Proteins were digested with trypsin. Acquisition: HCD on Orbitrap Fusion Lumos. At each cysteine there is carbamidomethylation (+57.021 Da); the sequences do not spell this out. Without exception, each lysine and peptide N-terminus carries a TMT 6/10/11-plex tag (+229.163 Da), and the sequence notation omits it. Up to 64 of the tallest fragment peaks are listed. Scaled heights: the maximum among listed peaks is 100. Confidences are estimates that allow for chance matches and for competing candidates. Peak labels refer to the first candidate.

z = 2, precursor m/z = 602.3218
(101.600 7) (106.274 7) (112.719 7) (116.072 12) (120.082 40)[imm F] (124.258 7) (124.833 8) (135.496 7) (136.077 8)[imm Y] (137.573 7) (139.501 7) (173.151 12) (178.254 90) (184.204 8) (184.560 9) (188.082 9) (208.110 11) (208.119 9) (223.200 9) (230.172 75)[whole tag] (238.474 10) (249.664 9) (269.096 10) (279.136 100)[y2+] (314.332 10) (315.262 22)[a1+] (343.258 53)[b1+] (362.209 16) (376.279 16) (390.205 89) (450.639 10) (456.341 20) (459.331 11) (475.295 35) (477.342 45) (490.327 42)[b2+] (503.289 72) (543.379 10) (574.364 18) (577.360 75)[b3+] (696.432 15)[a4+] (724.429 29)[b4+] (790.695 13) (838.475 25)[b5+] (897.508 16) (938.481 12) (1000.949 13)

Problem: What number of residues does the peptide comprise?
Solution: Peptide length = 8 residues.

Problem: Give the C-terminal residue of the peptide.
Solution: Tyrosine (Y)

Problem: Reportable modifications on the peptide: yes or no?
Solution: Negative.

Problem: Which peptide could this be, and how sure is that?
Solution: LFSFNSPY, secure

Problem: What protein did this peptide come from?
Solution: UvrABC system protein A (uvrA, B8FYX7), residues 266 to 273.

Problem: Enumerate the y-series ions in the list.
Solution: y2.

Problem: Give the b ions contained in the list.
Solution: b1, b2, b3, b4 and b5.